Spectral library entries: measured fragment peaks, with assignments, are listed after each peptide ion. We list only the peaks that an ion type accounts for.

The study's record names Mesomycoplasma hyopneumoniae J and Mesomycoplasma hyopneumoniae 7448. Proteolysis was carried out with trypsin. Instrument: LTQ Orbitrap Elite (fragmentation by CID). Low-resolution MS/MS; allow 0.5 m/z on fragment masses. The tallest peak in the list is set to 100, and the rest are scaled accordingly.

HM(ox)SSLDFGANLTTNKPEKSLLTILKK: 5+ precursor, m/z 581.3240
* 441.1 3 b4-H2O
* 459.1 5 b4
* 460.2 1 b4 iso1
* 572.2 28 b5
* 610.0 12 y16^3+
* 648.1 39 y17^3+
* 671.7 23 y18^3+
* 684.9 11 y19-NH3^3+ or y19-H2O^3+
* 687.3 21 b6
* 688.3 7 b6 iso1
* 690.8 100 y19^3+
* 739.8 42 y20^3+
* 778.2 34 y21^3+
* 834.5 2 b7
Assignment confidence: 0.98